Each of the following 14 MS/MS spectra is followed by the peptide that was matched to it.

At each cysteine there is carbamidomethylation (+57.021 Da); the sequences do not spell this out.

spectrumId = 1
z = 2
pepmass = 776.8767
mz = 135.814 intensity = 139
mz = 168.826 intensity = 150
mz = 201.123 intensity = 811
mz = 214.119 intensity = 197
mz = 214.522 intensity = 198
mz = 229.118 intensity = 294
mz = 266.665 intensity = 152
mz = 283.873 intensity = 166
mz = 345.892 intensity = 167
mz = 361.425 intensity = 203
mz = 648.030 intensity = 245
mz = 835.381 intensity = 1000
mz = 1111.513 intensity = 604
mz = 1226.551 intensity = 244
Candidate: EVVNYIWDQMQK [0.90]
Share of listed intensity explained: 64%
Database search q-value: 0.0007
Protein match: Proteasome-associated protein ECM29 homolog (LOC113495072, A0A7E5VME0)
Taxon: Trichoplusia ni
Measured neutral mass: 1551.739 Da
Residues the ladder does not order: E1-V2, V3-N4, Y5-I6, W7-K12
Peak assignments: a2 at 201.123, internal VN at 214.119, b2 at 229.118, y6 at 835.381, y8 at 1111.513

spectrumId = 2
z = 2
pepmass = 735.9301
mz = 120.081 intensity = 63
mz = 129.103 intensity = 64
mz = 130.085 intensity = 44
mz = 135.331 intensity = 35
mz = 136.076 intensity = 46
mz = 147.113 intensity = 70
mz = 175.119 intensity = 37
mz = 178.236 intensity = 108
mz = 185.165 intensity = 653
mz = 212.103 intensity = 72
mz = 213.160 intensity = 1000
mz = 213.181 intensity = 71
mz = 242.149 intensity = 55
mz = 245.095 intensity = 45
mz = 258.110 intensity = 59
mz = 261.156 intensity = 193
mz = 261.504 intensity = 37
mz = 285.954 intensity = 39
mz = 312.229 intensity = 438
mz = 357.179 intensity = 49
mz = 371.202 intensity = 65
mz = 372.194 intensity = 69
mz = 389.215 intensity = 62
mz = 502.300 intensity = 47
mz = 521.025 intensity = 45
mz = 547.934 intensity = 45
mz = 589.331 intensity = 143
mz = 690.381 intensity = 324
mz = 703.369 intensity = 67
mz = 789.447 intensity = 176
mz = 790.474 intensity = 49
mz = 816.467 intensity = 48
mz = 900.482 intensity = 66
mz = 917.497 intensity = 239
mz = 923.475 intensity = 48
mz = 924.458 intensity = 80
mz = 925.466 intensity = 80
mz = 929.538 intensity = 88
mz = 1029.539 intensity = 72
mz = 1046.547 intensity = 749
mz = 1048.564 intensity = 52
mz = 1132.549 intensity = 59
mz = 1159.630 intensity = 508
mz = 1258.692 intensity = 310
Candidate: LVVIEQVTSLQNK [0.99]
Share of listed intensity explained: 80%
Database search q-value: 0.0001
Protein match: Protein lava lamp-like (LOC113508037, A0A7E5X0V2)
Taxon: Trichoplusia ni
Measured neutral mass: 1469.846 Da
Residues the ladder does not order: L1-V2
Peak assignments: y1-H2O at 129.103, y1-NH3 at 130.085, y1 at 147.113, a2 at 185.165, b2 at 213.160, internal LQ at 242.149, internal EQ at 258.110, y2 at 261.156, b3 at 312.229, internal EQV at 357.179, y3-H2O at 371.202, y3 at 389.215, y4 at 502.300, y5 at 589.331, y6 at 690.381, y7 at 789.447, y8-NH3 at 900.482, y8 at 917.497, y9 at 1046.547, y10 at 1159.630, y11 at 1258.692

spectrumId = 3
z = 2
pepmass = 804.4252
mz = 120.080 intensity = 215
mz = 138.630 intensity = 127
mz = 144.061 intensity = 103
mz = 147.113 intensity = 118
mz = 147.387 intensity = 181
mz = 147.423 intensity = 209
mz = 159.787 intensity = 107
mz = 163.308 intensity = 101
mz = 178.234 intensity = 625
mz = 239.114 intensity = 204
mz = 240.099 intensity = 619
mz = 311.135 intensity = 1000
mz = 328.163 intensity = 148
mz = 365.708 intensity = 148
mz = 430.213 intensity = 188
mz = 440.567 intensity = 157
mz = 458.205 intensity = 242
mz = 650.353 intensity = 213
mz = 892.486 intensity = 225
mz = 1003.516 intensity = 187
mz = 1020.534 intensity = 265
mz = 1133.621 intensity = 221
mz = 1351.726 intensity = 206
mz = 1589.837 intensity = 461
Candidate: QQAFLQEIEQFVK [0.99]
Share of listed intensity explained: 62%
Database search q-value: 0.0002
Protein match: Uncharacterized protein LOC113501666 (LOC113501666, A0A7E5WDB2)
Taxon: Trichoplusia ni
Measured neutral mass: 1606.836 Da
Residues the ladder does not order: E7-I8, E9-V12
Peak assignments: Imm-F at 120.080, y1 at 147.113, b2-H2O at 239.114, b2-NH3 at 240.099, b3-NH3 at 311.135, b3 at 328.163, b4-NH3 at 458.205, y5 at 650.353, y7 at 892.486, y8-NH3 at 1003.516, y8 at 1020.534, y9 at 1133.621, y11 at 1351.726

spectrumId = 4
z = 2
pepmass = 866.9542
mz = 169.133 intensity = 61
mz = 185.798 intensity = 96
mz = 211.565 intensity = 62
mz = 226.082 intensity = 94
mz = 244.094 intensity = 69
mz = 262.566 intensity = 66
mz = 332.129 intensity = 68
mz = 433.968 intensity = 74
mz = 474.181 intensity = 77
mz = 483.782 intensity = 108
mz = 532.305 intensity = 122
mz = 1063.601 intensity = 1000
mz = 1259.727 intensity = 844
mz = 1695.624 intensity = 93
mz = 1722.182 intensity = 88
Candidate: [+42.0106]-SNETPVPPPVLWAQR [0.90]
Share of listed intensity explained: 79%
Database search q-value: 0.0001
Protein match: Uncharacterized protein CG16817-like (LOC113496536, A0A7E5VTC4)
Taxon: Trichoplusia ni
Measured neutral mass: 1731.894 Da
Residues the ladder does not order: S1-N2, E3-T4, P5-V6, P8-R15
Peak assignments: b2-H2O at 226.082, b2 at 244.094, b4 at 474.181, y8^2 at 483.782, y9^2 at 532.305, y9 at 1063.601, y11 at 1259.727

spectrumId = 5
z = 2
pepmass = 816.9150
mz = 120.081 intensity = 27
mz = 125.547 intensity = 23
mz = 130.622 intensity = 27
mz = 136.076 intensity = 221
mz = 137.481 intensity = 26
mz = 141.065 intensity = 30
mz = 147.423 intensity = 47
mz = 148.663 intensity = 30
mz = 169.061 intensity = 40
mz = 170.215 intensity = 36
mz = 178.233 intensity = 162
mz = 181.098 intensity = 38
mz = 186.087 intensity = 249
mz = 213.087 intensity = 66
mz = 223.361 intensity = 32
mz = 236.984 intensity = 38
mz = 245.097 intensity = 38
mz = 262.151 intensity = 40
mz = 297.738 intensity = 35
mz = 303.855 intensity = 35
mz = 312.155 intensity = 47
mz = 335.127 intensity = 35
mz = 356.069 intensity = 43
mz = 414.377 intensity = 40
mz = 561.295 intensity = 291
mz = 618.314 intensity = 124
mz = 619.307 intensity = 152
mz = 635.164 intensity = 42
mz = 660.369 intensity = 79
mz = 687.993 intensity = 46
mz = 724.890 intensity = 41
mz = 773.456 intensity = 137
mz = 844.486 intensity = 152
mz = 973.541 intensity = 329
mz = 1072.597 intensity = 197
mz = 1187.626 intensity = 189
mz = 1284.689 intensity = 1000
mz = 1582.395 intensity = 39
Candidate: ANYPDVEALVGLESR [0.99]
Share of listed intensity explained: 72%
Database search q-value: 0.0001
Protein match: Adenine phosphoribosyltransferase (LOC113495849, A0A7E5VQS3)
Taxon: Trichoplusia ni
Measured neutral mass: 1631.815 Da
Residues the ladder does not order: A1-N2, G11-E13, S14-R15
Peak assignments: Imm-Y at 136.076, b2-NH3 at 169.061, b2 at 186.087, internal PD at 213.087, y2 at 262.151, internal PDV at 312.155, y5 at 561.295, y6 at 660.369, y7 at 773.456, y8 at 844.486, y9 at 973.541, y10 at 1072.597, y11 at 1187.626, y12 at 1284.689

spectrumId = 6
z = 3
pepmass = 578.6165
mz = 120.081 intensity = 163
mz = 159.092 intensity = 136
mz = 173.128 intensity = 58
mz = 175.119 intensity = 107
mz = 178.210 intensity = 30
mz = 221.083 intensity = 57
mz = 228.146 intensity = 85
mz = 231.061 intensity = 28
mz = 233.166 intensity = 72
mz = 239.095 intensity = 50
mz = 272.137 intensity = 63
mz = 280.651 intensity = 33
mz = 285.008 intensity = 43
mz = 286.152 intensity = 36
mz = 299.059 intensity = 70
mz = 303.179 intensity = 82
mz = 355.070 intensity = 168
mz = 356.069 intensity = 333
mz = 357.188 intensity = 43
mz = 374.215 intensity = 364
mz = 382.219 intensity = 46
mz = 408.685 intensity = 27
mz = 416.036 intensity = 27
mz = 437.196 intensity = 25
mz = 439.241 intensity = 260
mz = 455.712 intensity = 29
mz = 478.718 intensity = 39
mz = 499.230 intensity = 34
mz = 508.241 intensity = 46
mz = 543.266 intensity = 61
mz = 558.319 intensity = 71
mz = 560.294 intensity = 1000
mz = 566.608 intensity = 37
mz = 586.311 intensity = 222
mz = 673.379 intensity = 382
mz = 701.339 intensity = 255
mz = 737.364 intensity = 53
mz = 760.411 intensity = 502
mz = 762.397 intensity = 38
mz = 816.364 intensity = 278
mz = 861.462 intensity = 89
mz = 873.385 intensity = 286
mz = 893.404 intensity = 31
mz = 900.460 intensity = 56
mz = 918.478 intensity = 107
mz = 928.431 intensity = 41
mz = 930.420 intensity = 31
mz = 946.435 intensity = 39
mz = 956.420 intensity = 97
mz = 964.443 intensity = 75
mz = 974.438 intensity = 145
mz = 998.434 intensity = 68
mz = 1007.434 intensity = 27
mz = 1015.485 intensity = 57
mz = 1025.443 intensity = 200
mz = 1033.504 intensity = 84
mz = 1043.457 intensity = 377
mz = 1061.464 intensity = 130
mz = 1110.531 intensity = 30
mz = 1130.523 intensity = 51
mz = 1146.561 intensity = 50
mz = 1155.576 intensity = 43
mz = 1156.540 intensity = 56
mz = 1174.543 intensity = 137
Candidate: RAPGGFDDGTSLWAQR [0.99]
Share of listed intensity explained: 77%
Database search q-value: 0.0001
Measured neutral mass: 1732.828 Da
Residues the ladder does not order: R1-A2, P3-G4
Peak assignments: Imm-F at 120.081, Imm-W at 159.092, y1 at 175.119, b2 at 228.146, internal DD at 231.061, y4-NH3^2 at 272.137, y4^2 at 280.651, y2-NH3 at 286.152, y2 at 303.179, y3-NH3 at 357.188, y3 at 374.215, b4 at 382.219, b8^2 at 408.685, b9^2 at 437.196, b5 at 439.241, b10-H2O^2 at 478.718, y4-NH3 at 543.266, a6 at 558.319, y4 at 560.294, b6 at 586.311, y5 at 673.379, b7 at 701.339, y6 at 760.411, b8 at 816.364, y7 at 861.462, b9 at 873.385, y8-H2O at 900.460, y8 at 918.478, a10 at 946.435, b10-H2O at 956.420, b10 at 974.438, y9 at 1033.504, b11-H2O at 1043.457, b11 at 1061.464, y10-H2O at 1130.523, a12 at 1146.561, b12-H2O at 1156.540, b12 at 1174.543

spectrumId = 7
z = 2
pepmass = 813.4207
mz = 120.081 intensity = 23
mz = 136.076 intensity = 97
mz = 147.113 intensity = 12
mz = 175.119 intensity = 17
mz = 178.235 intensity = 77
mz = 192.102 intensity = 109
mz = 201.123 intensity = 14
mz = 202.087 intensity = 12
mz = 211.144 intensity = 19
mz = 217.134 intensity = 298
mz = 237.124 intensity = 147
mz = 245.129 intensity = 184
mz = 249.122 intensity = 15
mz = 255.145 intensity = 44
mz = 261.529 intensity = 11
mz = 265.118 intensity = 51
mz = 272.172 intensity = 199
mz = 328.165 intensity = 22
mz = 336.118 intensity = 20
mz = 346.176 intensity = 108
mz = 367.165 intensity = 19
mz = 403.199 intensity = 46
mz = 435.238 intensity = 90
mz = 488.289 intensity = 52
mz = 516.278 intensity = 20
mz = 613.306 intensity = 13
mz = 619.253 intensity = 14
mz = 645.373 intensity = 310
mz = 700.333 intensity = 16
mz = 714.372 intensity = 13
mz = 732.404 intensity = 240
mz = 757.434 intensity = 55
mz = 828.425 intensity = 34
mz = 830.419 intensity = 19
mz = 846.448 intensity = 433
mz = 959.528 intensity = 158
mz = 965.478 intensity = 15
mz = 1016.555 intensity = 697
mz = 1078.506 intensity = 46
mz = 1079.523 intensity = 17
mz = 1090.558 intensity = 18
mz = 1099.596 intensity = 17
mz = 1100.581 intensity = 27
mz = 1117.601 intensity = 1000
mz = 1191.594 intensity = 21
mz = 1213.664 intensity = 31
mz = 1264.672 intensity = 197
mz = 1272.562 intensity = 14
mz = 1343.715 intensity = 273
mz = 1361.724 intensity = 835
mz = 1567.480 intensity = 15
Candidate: YTPFTGLNSPLYPR [0.99]
Share of listed intensity explained: 90%
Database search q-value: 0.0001
Measured neutral mass: 1624.827 Da
Residues the ladder does not order: Y1-T2, P10-L11
Peak assignments: Imm-F at 120.081, Imm-Y at 136.076, y1 at 175.119, internal PL at 211.144, internal PF-CO at 217.134, a2 at 237.124, internal PF at 245.129, internal FT at 249.122, y2-NH3 at 255.145, b2 at 265.118, y2 at 272.172, internal TPF-H2O at 328.165, internal TPF at 346.176, internal PFTG at 403.199, y3 at 435.238, internal PFTGL at 516.278, y5 at 645.373, y6 at 732.404, y7 at 846.448, y8 at 959.528, y9 at 1016.555, y10-H2O at 1099.596, y10-NH3 at 1100.581, y10 at 1117.601, b11 at 1191.594, y11 at 1264.672, y12-H2O at 1343.715, y12 at 1361.724

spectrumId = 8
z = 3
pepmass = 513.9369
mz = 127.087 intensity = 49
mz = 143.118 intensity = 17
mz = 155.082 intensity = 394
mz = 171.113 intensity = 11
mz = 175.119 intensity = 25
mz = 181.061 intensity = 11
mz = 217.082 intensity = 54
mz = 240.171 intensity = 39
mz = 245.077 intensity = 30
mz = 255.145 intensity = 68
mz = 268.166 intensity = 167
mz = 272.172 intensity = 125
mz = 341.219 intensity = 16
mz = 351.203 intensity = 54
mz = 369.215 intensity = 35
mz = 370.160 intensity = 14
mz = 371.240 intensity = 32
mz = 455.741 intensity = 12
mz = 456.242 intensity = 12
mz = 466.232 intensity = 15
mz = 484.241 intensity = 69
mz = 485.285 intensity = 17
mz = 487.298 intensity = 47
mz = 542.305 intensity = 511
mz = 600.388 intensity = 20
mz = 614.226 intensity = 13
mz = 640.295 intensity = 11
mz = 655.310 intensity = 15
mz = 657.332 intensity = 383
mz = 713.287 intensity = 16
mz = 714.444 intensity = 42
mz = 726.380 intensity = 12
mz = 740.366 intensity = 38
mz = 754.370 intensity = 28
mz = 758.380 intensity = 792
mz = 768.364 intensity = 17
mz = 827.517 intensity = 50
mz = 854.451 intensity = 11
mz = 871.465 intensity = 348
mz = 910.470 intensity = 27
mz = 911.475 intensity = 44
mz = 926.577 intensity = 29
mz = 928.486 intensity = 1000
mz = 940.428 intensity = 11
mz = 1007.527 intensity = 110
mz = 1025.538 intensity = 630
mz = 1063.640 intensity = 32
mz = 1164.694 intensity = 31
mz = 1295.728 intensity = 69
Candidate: DEMTHVLNISRPK [0.90]
Share of listed intensity explained: 7%
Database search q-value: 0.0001
Measured neutral mass: 1538.789 Da
Residues the ladder does not order: D1-E2, L7-N8, S10-K13
Peak assignments: a2 at 217.082, b2 at 245.077, y4 at 487.298, y5 at 600.388, b5 at 614.226, b6 at 713.287, y7 at 827.517, y8 at 926.577, b8 at 940.428, y9 at 1063.640, y10 at 1164.694, y11 at 1295.728

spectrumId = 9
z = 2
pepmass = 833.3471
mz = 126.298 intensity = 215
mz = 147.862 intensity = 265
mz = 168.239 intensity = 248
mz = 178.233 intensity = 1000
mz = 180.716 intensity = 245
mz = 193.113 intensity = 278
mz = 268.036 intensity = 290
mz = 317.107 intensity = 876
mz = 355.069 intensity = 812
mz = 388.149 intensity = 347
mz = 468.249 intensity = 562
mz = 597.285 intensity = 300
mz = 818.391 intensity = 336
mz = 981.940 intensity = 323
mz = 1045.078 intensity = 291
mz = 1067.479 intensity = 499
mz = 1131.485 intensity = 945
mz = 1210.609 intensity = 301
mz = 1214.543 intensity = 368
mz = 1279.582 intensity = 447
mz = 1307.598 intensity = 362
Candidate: SDNAFCQM[+15.9949]VESAYK [0.90]
Share of listed intensity explained: 38%
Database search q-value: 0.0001
Protein match: Nuclear valosin-containing protein-like (LOC113495566, A0A7E5VP84)
Taxon: Trichoplusia ni
Measured neutral mass: 1664.680 Da
Residues the ladder does not order: S1-N3, C6-V9, S11-K14
Peak assignments: b3 at 317.107, b4 at 388.149, y4 at 468.249, y5 at 597.285, y9-CH4SO at 1067.479, y9 at 1131.485

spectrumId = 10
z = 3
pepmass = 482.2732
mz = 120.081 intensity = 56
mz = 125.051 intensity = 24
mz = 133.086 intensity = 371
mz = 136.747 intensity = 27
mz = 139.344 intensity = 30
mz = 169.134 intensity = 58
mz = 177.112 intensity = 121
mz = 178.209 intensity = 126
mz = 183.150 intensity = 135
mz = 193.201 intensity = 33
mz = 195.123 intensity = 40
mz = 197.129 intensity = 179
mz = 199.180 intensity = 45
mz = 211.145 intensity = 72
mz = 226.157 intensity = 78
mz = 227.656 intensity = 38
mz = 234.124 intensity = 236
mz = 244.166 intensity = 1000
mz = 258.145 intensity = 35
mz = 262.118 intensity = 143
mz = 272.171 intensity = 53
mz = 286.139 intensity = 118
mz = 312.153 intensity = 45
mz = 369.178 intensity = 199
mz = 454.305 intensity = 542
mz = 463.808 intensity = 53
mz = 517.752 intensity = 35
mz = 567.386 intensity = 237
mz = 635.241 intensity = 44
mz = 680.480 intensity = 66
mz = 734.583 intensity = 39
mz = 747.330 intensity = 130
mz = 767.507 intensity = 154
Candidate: NFTSDLSIIPIPK [0.99]
Share of listed intensity explained: 63%
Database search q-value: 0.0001
Protein match: Nardilysin-like isoform X1 (LOC113503180, A0A7E5WKF1)
Taxon: Trichoplusia ni
Measured neutral mass: 1443.798 Da
Residues the ladder does not order: N1-F2, T3-L6, P10-I11, P12-K13
Peak assignments: Imm-F at 120.081, internal IP-CO at 183.150, internal IP at 211.145, y2-H2O at 226.157, y4^2 at 227.656, a2 at 234.124, y2 at 244.166, b2 at 262.118, y4 at 454.305, y5 at 567.386, y6 at 680.480, b7-H2O at 747.330, y7 at 767.507

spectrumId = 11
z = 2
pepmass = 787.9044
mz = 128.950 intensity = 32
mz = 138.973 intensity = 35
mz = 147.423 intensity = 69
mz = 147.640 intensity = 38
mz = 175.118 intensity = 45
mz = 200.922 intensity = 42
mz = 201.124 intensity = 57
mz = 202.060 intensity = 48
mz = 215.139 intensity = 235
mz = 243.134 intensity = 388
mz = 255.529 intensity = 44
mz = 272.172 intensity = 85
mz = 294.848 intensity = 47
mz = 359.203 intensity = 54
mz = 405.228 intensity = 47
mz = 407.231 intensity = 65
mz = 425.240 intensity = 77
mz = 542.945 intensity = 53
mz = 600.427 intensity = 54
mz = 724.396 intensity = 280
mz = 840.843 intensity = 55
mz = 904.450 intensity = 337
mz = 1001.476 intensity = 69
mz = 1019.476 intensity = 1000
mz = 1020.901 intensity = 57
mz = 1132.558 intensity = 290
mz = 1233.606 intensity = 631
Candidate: ELVTIDSTQQTSPR [0.99]
Share of listed intensity explained: 77%
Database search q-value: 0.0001
Protein match: Nesprin-1-like isoform X1 (LOC113497210, A0A7E5VVT2)
Taxon: Trichoplusia ni
Measured neutral mass: 1573.794 Da
Residues the ladder does not order: E1-L2, S7-T11
Peak assignments: y1 at 175.118, internal VT at 201.124, a2 at 215.139, b2 at 243.134, y2 at 272.172, y3 at 359.203, b4-H2O at 425.240, y8 at 904.450, y9-H2O at 1001.476, y9 at 1019.476, y10 at 1132.558, y11 at 1233.606

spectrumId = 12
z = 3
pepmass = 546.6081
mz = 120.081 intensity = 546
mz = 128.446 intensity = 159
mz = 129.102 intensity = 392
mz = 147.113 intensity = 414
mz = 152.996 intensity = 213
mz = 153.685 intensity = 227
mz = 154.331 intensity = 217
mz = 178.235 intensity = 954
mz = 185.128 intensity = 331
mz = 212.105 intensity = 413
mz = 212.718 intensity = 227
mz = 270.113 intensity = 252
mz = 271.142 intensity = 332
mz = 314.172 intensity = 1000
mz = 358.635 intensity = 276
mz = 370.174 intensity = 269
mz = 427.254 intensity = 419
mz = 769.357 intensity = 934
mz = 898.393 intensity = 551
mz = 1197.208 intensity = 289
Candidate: IAEIIEAETENFMK [0.90]
Share of listed intensity explained: 54%
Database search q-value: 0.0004
Measured neutral mass: 1636.802 Da
Residues the ladder does not order: I1-A2, I5-A7, T9-M13
Peak assignments: Imm-F at 120.081, y1-H2O at 129.102, y1 at 147.113, b2 at 185.128, b3 at 314.172, b4 at 427.254, y6 at 769.357, y7 at 898.393

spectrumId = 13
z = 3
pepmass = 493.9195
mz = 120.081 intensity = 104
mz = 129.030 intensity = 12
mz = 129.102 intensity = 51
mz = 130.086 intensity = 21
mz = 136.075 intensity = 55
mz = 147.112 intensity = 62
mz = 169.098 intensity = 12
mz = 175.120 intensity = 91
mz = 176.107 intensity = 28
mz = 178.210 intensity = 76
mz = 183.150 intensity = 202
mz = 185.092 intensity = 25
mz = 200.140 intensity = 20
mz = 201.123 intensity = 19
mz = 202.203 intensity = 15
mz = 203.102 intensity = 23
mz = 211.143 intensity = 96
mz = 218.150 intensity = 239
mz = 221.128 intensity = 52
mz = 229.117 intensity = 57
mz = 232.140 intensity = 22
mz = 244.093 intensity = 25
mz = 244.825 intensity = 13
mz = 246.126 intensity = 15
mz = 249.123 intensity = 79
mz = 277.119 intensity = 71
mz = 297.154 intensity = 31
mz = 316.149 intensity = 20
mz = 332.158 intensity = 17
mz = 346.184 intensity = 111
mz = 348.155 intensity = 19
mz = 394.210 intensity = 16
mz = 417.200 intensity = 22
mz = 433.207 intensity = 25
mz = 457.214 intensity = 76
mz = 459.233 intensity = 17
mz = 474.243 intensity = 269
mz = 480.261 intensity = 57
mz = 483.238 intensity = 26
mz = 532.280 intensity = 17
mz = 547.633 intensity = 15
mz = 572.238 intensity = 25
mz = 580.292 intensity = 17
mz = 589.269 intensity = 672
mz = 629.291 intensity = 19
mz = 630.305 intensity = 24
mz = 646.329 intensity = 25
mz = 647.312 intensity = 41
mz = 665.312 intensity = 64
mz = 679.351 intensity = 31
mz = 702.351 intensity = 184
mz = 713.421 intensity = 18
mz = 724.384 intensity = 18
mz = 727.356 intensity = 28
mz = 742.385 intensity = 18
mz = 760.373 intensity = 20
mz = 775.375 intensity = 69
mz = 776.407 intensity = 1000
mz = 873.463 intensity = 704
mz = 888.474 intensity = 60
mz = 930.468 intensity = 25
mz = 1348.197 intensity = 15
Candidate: FTTTVDLLDQNGR [0.99]
Share of listed intensity explained: 53%
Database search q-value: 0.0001
Protein match: Protein argonaute-2-like (LOC113497680, A0A7E5VYF7)
Taxon: Trichoplusia ni
Measured neutral mass: 1478.737 Da
Residues the ladder does not order: F1-T2, T3-V5
Peak assignments: Imm-F at 120.081, y1 at 175.120, internal TT-H2O at 185.092, internal TV at 201.123, internal TT at 203.102, a2 at 221.128, internal DL at 229.117, y2 at 232.140, internal DQ at 244.093, b2 at 249.123, internal TVD at 316.149, b3-H2O at 332.158, y3 at 346.184, internal TTVD at 417.200, b4-H2O at 433.207, y4-NH3 at 457.214, y4 at 474.243, b5-H2O at 532.280, y5-NH3 at 572.238, y5 at 589.269, b6-H2O at 647.312, b6 at 665.312, y6 at 702.351, b7-H2O at 760.373, b8-H2O at 873.463, y8 at 930.468

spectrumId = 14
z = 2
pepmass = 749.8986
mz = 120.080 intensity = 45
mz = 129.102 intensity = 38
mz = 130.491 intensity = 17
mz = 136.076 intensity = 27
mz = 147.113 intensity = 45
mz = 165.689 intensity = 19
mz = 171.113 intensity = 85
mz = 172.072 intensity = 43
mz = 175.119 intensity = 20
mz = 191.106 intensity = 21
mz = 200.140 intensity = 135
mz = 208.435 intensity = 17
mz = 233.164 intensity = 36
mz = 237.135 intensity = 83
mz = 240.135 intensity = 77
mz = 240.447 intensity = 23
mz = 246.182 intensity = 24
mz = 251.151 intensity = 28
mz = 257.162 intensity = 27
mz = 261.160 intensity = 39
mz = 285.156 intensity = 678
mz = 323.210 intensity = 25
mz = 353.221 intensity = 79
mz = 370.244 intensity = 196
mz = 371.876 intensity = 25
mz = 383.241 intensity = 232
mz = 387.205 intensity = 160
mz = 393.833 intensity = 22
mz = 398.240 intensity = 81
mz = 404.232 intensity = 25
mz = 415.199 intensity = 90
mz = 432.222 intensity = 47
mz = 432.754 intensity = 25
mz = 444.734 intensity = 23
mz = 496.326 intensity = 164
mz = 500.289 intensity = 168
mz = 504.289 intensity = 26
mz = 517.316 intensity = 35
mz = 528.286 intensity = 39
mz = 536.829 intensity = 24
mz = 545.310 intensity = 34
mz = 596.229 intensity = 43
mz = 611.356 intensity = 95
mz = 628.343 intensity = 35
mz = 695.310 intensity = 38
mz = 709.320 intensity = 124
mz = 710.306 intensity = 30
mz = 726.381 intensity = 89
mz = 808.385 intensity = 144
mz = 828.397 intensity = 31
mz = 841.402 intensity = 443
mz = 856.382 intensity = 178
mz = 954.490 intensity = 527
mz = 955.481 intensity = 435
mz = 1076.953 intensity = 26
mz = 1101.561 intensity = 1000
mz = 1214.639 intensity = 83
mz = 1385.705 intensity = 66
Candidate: LGNLFLDDDLHVK [0.99]
Share of listed intensity explained: 67%
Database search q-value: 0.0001
Measured neutral mass: 1497.783 Da
Residues the ladder does not order: none
Peak assignments: Imm-F at 120.080, y1-H2O at 129.102, y1 at 147.113, b2 at 171.113, internal GN at 172.072, internal LF-CO at 233.164, internal HV at 237.135, y2 at 246.182, internal LH at 251.151, a3 at 257.162, internal LF at 261.160, b3 at 285.156, a4 at 370.244, y3 at 383.241, b4 at 398.240, internal GNLF at 432.222, y4 at 496.326, a5 at 517.316, b5-NH3 at 528.286, b5 at 545.310, y5 at 611.356, y6 at 726.381, y7 at 841.402, y8 at 954.490, y9 at 1101.561, y10 at 1214.639, y12 at 1385.705

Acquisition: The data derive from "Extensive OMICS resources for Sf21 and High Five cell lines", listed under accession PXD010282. Species listed for the study: Spodoptera frugiperda and Trichoplusia ni. For digestion, trypsin was used. Multiply charged fragments may be listed at their singly charged m/z, since the data were charge-deconvoluted.